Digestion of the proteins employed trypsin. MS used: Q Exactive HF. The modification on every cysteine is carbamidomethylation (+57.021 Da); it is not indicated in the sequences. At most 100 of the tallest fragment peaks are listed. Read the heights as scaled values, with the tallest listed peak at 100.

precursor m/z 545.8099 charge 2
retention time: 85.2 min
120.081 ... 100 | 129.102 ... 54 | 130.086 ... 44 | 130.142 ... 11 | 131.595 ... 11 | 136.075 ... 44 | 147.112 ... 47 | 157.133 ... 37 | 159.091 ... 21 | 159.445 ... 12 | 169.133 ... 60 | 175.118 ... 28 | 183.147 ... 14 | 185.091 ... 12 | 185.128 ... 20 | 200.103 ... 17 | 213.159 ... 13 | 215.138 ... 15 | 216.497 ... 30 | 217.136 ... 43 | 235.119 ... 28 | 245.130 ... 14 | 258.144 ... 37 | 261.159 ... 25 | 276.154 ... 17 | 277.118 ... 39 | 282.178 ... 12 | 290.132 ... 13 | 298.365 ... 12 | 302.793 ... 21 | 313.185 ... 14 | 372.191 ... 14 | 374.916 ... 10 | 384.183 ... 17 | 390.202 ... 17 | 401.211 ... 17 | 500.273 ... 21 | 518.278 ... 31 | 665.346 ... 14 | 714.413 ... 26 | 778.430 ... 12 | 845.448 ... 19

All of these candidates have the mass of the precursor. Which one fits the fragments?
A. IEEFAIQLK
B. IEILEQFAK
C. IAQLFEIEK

Final answer: C, IAQLFEIEK.

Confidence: near certain, 99%
Annotation: imm F 120.081 | y1-H2O 129.102 | y1-NH3 130.086 | y1 147.112 | a2 157.133 | b2 185.128 | y2-H2O 258.144 | y2 276.154 | b3 313.185 | internal LFE-H2O 372.191 | internal LFE 390.202 | y4-H2O 500.273 | y4 518.278 | y5 665.346 | y6 778.430